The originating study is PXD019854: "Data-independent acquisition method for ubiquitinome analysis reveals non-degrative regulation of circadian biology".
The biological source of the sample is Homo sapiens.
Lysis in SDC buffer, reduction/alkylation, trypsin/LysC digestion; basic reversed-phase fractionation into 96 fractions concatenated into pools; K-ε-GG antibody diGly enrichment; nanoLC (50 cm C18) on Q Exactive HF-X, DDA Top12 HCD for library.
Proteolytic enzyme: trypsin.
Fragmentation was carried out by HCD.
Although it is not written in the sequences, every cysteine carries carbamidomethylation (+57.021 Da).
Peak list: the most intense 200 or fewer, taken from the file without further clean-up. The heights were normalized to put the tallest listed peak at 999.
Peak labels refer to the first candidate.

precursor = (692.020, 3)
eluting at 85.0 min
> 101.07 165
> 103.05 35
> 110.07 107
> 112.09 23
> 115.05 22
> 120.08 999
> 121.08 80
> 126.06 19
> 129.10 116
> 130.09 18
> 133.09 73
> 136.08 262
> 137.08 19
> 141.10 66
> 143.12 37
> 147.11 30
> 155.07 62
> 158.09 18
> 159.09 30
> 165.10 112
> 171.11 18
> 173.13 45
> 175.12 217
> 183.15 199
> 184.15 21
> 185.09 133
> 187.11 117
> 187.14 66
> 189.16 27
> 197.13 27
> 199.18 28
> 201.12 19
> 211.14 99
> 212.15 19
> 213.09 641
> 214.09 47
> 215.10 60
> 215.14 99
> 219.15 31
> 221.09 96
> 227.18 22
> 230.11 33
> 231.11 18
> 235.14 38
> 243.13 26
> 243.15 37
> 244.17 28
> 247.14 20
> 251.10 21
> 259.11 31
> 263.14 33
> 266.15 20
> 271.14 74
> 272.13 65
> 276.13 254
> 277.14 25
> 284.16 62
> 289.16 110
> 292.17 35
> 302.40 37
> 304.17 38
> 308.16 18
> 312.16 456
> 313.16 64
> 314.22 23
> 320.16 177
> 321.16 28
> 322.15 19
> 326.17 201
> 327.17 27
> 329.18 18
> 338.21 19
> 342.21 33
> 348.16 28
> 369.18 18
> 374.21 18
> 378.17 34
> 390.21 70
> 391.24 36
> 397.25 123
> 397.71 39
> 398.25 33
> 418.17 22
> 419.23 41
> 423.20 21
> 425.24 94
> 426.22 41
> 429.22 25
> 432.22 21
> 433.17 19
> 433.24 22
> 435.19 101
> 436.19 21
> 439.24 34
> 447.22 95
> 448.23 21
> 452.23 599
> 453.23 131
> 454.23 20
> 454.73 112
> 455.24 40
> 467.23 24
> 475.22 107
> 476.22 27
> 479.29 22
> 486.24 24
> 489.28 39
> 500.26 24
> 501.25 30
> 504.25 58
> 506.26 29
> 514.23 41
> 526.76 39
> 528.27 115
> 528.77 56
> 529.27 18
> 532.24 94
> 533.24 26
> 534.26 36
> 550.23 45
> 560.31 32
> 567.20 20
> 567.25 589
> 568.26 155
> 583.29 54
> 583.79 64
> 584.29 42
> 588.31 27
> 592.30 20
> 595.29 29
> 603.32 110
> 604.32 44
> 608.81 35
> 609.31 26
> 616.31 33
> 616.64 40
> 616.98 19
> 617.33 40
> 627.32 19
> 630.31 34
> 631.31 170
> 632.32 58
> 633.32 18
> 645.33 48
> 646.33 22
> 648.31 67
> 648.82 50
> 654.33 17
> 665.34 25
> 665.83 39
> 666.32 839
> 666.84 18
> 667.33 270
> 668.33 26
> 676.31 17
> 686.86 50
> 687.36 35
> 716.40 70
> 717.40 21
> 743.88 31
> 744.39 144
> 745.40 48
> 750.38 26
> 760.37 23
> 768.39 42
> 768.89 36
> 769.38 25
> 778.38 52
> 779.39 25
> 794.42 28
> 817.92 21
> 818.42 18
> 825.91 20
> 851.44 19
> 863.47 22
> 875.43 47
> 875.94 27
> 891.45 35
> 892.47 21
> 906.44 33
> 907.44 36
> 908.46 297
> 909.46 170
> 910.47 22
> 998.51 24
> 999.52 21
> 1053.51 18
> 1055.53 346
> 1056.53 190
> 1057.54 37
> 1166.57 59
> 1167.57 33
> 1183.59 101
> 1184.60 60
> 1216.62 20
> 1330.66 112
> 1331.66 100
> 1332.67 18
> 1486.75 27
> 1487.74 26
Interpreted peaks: 175.12 = y1; 289.16 = y2; 452.23 = y3; 567.25 = y4; 666.32 = y5; 908.46 = y6; 454.73 = y6++; 1055.53 = y7; 528.27 = y7++; 1183.59 = y8; 592.30 = y8++; 1330.66 = y9; 665.83 = y9++; 1486.75 = y11; 743.88 = y11++; 654.33 = y15+++; 211.14 = b2; 326.17 = b3; 425.24 = b4; 588.31 = b5; 645.33 = b6; 744.39 = b7; 158.09 = y1-NH3; 272.13 = y2-NH3; 550.23 = y4-NH3; 648.31 = y5-H2O; 583.29 = y8-H2O++; 583.79 = y8-NH3++; 308.16 = b3-H2O; 627.32 = b6-H2O; 183.15 = a2; 397.25 = a4; 560.31 = a5; 617.33 = a6; 716.40 = a7; 185.09 = internal PD-CO; 187.11 = internal DV-CO; 213.09 = internal PD; 215.10 = internal DV; 219.15 = internal VF-CO; 221.09 = internal YG; 235.14 = internal VY-CO; 247.14 = internal VF; 263.14 = internal VY; 276.13 = internal FQ; 304.17 = internal GVF; 312.16 = internal PDV; 314.22 = internal K[GG]V-CO; 320.16 = internal VYG; 342.21 = internal K[GG]V; 378.17 = internal DVY; 390.21 = internal FK[GG]; 419.23 = internal VYGV; 423.20 = internal FQF; 432.22 = internal GVFQ; 435.19 = internal DVYG; 467.23 = internal YGVF; 475.22 = internal PDVY; 489.28 = internal FK[GG]V; 532.24 = internal PDVYG; 631.31 = internal PDVYGV; 665.34 = internal FQFK[GG]; 101.07 = Imm-Q; 112.09 = Imm-R-NH3; 120.08 = Imm-F; 136.08 = Imm-Y; 121.08 = Imm-F isotope; 137.08 = Imm-Y isotope; 184.15 = a2 isotope; 212.15 = b2 isotope; 214.09 = internal PD isotope; 277.14 = internal FQ isotope; 313.16 = internal PDV isotope; 321.16 = internal VYG isotope; 327.17 = b3 isotope; 398.25 = a4 isotope; 436.19 = internal DVYG isotope; 453.23 = y3 isotope; 454.23 = y3 2nd isotope; 455.24 = y6++ isotope; 476.22 = internal PDVY isotope; 528.77 = y7++ isotope; 529.27 = y7++ 2nd isotope; 533.24 = internal PDVYG isotope; 568.26 = y4 isotope; 584.29 = y8-NH3++ isotope; 632.32 = internal PDVYGV isotope; 633.32 = internal PDVYGV 2nd isotope; 646.33 = b6 isotope; 667.33 = y5 isotope; 668.33 = y5 2nd isotope; 717.40 = a7 isotope; 745.40 = b7 isotope; 909.46 = y6 isotope; 910.47 = y6 2nd isotope; 1056.53 = y7 isotope; 1057.54 = y7 2nd isotope; 1184.60 = y8 isotope; 1331.66 = y9 isotope; 1332.67 = y9 2nd isotope; 1487.74 = y11 isotope
Proposed peptide: LPDVYGVFQFK[GG]VDYNR
Match probability: 99%
PTMs: a diglycine remnant of ubiquitin on K11
Formula: C97H140N24O27
Calculated mass: 2073.0320 Da
Cleavages seen: 15 of 15
Protein match: Dolichyl-diphosphooligosaccharide--protein glycosyltransferase 48 kDa subunit (DDOST, P39656)
Residues: 381-396
Organism: Homo sapiens
Observed mass: 2073.038 Da
Stretches of unproven order: none